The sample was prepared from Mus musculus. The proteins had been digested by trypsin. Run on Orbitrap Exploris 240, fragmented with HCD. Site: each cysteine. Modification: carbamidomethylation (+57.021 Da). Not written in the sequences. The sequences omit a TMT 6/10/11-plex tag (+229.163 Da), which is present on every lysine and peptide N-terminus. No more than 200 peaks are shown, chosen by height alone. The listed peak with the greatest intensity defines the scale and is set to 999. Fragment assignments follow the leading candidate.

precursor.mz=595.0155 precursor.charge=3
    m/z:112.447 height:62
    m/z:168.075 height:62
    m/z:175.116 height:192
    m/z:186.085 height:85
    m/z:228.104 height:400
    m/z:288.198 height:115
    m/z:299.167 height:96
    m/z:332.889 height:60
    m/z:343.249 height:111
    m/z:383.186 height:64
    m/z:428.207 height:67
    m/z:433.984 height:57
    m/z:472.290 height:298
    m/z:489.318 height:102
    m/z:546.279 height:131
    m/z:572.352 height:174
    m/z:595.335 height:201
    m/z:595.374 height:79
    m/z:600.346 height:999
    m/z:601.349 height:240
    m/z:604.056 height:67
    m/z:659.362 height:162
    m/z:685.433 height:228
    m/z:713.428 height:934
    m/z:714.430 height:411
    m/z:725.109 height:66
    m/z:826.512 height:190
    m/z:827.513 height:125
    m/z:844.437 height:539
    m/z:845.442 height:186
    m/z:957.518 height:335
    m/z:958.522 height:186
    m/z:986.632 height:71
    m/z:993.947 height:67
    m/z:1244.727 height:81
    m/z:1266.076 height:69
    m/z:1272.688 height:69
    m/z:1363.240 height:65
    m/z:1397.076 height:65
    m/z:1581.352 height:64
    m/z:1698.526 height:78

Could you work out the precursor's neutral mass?
Subtract 1.00728 from the m/z and multiply the result by 3: 1782.025 Da.

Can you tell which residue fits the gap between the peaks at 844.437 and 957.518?
The separation is 113.081, consistent with leucine or isoleucine (L/I) at residue mass 113.084.

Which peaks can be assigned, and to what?
600.35 is b3, 713.43 is b4, 844.44 is y7, 714.43 is b4+i, 957.52 is y8, 472.29 is b2, 601.35 is b3+i, 685.43 is a4, 175.12 is y1, 826.51 is b5, 958.52 is y8+i, 845.44 is y7+i, 572.35 is a3, 659.36 is y5, 546.28 is y4, 827.51 is b5+i, 288.20 is y2, 343.25 is b1, 299.17 is internal LGQ, 186.09 is internal GQ, 428.21 is internal GQLE

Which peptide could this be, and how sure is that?
LEQLILGQLEELR (confident, 99%)

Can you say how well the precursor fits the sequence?
-11.6 ppm, based on a calculated m/z of 595.0224.